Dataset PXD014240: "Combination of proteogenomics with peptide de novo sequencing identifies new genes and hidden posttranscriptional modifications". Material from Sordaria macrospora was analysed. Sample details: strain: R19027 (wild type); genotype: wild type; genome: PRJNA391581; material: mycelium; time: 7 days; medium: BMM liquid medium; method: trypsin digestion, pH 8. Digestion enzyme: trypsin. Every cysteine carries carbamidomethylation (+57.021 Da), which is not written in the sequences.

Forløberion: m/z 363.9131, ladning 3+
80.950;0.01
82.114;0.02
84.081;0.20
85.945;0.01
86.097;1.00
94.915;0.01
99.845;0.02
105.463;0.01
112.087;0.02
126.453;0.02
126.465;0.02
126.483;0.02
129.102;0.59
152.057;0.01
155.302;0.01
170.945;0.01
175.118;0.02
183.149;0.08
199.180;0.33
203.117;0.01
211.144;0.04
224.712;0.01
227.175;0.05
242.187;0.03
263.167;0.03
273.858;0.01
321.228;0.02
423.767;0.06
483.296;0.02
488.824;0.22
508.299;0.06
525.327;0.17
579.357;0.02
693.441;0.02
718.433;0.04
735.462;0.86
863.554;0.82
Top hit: IIKPLPRPR
Match confidence: 99%
Formula: C51H92N16O10
Precursor mass error: -0.7 ppm
Explained intensity: 82%
Peak labels: y1+ = 175.118, y4+ = 525.327, y4++ = 263.167, y6+ = 735.462, y7+ = 863.554, y8++ = 488.824, b2+ = 227.175, y4-NH3+ = 508.299, y6-NH3+ = 718.433, y7-NH3++ = 423.767, a2+ = 199.180, int(PL-CO) = 183.149, int(PL) = 211.144, int(IK) = 242.187, immonium K-NH3 = 84.081, immonium L/I = 86.097, immonium R-NH3 = 112.087